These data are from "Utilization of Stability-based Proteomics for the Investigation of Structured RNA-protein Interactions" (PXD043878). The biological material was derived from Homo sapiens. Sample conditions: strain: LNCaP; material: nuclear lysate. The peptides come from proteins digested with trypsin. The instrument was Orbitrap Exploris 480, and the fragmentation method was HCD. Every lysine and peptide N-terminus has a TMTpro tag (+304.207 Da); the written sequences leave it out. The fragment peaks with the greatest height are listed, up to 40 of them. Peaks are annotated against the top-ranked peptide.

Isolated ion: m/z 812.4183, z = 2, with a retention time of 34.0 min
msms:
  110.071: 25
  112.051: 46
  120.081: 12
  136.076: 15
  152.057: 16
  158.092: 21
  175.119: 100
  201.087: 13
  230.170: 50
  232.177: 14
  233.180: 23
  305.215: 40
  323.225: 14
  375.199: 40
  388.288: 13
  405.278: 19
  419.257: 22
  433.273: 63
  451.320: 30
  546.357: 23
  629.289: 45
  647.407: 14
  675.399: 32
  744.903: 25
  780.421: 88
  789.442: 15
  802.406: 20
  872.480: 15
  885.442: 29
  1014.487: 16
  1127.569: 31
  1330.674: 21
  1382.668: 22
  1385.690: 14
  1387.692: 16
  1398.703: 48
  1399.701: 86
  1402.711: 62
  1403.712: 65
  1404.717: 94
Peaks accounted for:
- y1, 175.119
- y3, 375.199
- y7, 802.406
- b1, 433.273
- b2, 546.357
- b3, 675.399
- y1-NH3, 158.092
- y8-CH4SO, 885.442
- y9-CH4SO, 1014.487
- y10-CH4SO, 1127.569
- b5-CH4SO, 872.480
- a1, 405.278
- a3, 647.407
- parent-CH4SO++, 780.421
- cleaved tag, 305.215
Match: QLEM(+15.99)NLAEAER (very high, 99%)
Formula: C61[13C]7H115N17[15N]2O24S
Error: -2.3 ppm
Intensity explained: 41%
Bonds covered: 6 of 10
From protein: Golgin subfamily B member 1 (GOLGB1, Q14789)
Position in protein: 768-778